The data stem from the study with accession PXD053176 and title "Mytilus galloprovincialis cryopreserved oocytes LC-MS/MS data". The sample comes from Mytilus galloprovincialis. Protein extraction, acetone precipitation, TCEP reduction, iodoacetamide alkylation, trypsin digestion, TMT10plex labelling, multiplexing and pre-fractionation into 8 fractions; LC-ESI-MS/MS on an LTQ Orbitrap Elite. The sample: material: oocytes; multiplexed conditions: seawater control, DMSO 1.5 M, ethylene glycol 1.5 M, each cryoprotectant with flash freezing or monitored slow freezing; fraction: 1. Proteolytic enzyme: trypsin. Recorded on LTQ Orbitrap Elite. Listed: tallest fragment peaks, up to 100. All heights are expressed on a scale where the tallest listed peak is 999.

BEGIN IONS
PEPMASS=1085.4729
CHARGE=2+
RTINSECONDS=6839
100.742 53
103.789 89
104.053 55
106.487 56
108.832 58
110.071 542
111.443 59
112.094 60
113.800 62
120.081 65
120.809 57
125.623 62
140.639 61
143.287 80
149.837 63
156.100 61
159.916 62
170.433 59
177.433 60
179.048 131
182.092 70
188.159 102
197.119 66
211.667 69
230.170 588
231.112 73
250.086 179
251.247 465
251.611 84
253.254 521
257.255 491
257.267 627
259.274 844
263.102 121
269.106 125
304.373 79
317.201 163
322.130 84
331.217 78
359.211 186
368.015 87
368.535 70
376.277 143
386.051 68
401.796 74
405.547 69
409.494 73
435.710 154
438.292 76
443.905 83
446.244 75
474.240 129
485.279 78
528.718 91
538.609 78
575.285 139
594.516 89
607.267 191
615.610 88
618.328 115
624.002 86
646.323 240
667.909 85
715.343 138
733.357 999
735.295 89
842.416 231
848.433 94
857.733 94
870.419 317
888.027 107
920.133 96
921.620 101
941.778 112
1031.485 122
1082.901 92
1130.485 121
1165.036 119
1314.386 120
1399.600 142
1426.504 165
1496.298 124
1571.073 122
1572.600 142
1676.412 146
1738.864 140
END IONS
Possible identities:
* (+229.16)-EDTASHMETEQFDGIAC(+57.02) | 0.90
PTMs: a TMT 6/10/11-plex tag on the N-terminus and carbamidomethylation on C17
Chemical formula: C86[13C]4H137N22[15N]O35S2
Bond coverage: 9 of 16
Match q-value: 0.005
Termini: one end was not made by the enzyme
Residues the ladder does not order: M7-E8, T9-I15
Peak annotations:
b_5: 733.357
intact tag: 230.170
imm. H: 110.071
b_6: 870.419
b_4: 646.323
a_6: 842.416
b_9-H2O(2+): 607.267
b_1: 359.211
y_2: 250.086
b_3: 575.285
b_5-H2O: 715.343
y_1: 179.048
b_2: 474.240
b_8: 1130.485
a_4: 618.328
a_1: 331.217
a_2: 446.244
imm. F: 120.081
imm. M: 104.053